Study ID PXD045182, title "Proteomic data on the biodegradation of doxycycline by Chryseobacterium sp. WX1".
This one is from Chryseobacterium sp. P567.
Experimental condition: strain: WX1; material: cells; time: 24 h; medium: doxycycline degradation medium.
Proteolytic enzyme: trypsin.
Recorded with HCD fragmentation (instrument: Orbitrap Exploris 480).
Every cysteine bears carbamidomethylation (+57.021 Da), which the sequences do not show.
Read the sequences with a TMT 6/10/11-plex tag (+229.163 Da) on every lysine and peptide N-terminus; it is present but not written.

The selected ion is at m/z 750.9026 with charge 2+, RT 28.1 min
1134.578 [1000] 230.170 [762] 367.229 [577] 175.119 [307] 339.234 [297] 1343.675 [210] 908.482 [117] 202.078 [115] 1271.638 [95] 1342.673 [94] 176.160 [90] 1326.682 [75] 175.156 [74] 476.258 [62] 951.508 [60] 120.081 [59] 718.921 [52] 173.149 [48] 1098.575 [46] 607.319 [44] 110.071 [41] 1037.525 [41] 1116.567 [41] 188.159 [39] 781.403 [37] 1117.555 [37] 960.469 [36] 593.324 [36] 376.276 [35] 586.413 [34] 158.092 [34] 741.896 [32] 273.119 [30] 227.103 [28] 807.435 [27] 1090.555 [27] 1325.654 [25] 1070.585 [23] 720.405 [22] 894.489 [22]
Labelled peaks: 110.071: imm H, 120.081: imm F, 158.092: y1-17, 175.119: y1, 227.103: internal PE, 230.170: cleaved tag, 273.119: y2-17, 339.234: a1, 367.229: b1, 476.258: b7(2+), 593.324: b3, 607.319: y5, 720.405: y6, 741.896: p-18(2+), 781.403: b5, 807.435: y7, 894.489: b6, 908.482: y8, 951.508: b7, 1037.525: y9, 1070.585: a8, 1098.575: b8, 1116.567: y10-18, 1117.555: y10-17, 1134.578: y10, 1326.682: b10
Top candidate: HPETSLGFLDR
ID confidence: confident, 99%
Alternative assignments: -
Modified residues: only the fixed ones | Mass error: -1.9 ppm | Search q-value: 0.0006 | Order taken from the database: L9-D10